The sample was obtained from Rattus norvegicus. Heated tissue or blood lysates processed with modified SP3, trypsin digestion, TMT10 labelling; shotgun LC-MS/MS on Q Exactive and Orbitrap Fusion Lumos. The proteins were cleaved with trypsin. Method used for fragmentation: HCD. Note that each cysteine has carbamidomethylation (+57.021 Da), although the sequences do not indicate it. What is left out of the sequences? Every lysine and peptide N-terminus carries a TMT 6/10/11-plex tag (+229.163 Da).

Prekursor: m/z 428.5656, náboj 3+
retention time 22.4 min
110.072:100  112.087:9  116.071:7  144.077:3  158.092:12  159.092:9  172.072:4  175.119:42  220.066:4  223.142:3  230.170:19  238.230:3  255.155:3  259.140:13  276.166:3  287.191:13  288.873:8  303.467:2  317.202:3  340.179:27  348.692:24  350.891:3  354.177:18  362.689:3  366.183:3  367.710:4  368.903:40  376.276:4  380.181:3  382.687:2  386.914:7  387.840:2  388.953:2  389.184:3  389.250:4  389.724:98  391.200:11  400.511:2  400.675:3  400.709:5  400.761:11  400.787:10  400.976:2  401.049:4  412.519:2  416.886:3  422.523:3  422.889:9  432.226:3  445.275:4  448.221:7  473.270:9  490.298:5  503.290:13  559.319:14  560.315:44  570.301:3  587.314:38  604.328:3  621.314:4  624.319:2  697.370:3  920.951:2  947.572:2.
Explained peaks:
175.119 y1 +R
276.166 y2 +T
389.250 y3 +I
503.290 y4 +N
560.315 y5 +G
697.370 y6 +H
287.191 b1 +G
473.270 b2 +W
587.314 b3 +N
362.689 b4^2 +H
391.200 b5^2 +G
448.221 b6^2 +N
158.092 y1-17
259.140 y2-17
354.177 b4-17^2
382.687 b5-17^2
445.275 a2
559.319 a3
422.889 prec-17^3
144.077 int(GN-28)
172.072 int(GN)
110.072 H immonium
112.087 R-17 immonium
159.092 W immonium
230.170 cleaved tag
Hits:
* GWNHGNITR (99%)
Modifications: only the fixed ones
Monoisotopic mass: 1282.6734 Da
Mass error: +1.3 ppm
Intensity explained: 56%
Neutral mass: 1282.675 Da
Specificity: one end was not made by the enzyme
Order not fixed by the main ion series: none